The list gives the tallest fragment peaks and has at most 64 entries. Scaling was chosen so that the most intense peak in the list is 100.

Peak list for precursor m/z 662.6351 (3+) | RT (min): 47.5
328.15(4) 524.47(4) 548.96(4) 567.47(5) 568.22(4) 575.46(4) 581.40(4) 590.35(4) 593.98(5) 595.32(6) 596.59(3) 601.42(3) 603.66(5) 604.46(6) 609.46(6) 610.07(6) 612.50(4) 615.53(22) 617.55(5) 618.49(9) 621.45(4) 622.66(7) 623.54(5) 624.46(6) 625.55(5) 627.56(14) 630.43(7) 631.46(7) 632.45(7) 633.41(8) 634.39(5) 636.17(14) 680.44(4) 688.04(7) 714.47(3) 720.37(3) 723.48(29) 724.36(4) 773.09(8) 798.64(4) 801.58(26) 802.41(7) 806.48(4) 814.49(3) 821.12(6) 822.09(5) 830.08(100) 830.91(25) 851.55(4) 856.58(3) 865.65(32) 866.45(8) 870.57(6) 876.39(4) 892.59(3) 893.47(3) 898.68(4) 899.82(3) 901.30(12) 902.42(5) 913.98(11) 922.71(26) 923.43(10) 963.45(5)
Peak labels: nothing assigned
Rank 1: no confident match
Precursor neutral mass: 1984.883 Da

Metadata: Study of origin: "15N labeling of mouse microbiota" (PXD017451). Conditions of this sample: organism: Mus musculus gut microbiota; material: stool; treatment: 15N-labelled diet; mixture: labelled sample plus unlabelled day 0 reference. The proteins had been digested by trypsin. Instrument = LTQ Orbitrap Elite; fragmentation = CID. Fragment masses are of low resolution, good to about 0.5 m/z.